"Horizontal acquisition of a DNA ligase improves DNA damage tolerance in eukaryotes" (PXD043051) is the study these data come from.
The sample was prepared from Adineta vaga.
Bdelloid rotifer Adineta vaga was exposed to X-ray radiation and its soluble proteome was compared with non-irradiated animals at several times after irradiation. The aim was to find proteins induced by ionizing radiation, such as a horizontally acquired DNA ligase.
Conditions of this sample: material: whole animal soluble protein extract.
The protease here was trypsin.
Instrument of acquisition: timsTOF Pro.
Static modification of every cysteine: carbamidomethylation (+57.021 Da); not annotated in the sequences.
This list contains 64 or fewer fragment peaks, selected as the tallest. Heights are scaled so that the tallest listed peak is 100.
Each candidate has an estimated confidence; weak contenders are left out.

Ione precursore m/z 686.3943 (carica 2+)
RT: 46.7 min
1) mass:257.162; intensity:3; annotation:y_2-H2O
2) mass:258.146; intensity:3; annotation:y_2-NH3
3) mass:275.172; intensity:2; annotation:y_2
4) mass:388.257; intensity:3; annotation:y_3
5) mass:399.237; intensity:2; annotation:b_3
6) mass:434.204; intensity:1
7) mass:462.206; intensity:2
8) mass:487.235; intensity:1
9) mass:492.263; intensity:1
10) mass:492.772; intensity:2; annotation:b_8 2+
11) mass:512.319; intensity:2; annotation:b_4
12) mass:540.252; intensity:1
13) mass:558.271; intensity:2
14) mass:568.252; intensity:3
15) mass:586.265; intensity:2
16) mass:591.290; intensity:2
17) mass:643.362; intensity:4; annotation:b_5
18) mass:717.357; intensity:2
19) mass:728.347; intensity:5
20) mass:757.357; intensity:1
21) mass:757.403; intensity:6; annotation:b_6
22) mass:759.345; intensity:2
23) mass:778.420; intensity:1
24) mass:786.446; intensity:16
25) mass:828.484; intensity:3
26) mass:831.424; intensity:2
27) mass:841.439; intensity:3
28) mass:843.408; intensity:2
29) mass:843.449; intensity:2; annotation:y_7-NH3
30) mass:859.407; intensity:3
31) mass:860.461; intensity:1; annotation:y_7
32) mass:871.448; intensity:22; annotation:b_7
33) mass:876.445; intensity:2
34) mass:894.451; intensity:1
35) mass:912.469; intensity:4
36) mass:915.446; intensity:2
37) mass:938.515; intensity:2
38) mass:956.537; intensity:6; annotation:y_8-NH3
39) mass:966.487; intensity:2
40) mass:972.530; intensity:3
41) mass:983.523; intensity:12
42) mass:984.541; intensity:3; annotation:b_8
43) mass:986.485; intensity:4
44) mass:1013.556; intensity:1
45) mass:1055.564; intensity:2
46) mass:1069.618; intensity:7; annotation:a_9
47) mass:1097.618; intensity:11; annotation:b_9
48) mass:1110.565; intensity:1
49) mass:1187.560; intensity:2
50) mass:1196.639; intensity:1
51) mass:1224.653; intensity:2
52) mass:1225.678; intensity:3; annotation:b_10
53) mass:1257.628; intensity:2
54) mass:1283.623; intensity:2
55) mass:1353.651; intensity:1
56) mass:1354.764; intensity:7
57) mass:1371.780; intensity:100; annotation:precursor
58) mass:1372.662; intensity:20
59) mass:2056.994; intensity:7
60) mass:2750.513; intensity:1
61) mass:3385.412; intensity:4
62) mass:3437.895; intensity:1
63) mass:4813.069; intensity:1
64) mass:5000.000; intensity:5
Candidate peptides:
1. RLELMNNLIQK, probability 0.99
PTMs: none
Chemical formula: C59H106N18O17S
Calculated mass: 1370.7704 Da
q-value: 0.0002
Residues whose order the peaks leave open: R1-E3